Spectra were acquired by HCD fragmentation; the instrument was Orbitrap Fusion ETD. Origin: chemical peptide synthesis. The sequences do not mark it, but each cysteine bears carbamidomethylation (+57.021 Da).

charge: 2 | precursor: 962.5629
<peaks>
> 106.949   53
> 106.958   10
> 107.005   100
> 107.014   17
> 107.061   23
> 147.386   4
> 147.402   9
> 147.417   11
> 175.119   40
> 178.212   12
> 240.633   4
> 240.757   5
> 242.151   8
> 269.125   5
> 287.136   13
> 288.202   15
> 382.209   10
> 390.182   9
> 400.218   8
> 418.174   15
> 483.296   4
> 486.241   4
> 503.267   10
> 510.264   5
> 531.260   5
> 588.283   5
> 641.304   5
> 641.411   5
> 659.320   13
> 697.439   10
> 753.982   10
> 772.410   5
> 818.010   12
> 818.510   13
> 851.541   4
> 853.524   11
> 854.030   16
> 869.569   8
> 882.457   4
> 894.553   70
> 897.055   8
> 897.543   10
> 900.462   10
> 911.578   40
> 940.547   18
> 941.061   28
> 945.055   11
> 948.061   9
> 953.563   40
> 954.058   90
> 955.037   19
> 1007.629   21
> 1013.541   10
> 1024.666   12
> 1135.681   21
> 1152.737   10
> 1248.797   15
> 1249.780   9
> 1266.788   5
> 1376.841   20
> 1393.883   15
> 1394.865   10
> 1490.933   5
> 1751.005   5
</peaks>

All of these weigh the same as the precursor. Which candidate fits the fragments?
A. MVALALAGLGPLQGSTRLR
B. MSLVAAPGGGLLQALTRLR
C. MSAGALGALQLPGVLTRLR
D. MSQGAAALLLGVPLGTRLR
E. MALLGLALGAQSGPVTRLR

(C)
Matched b and y ions per candidate: 4 for A, 4 for B, 18 for C, 6 for D and 3 for E.

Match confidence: 99%
Fragment annotation:
mz,ion
175.119,y1
242.151,int LQ
287.136,int SAGA
288.202,y2
390.182,a5
418.174,b5
503.267,a6
531.260,b6
588.283,b7
641.304,b8-H2O
641.411,y5-NH3
659.320,b8
697.439,y13++
753.982,y14++
772.410,b9
818.010,y16++
818.510,y16++ iso1
853.524,y17++
854.030,y17++ iso1
882.457,b10-H2O
894.553,y8-NH3
897.055,y18++
897.543,y18++ iso1
900.462,b10
911.578,y8
953.563,prec-H2O++
954.058,prec-NH3++
1007.629,y9-NH3
1013.541,b11
1024.666,y9
1135.681,y10-NH3
1152.737,y10
1248.797,y11-NH3
1249.780,y11-NH3 iso1
1376.841,y13-NH3
1393.883,y13
1394.865,y13 iso1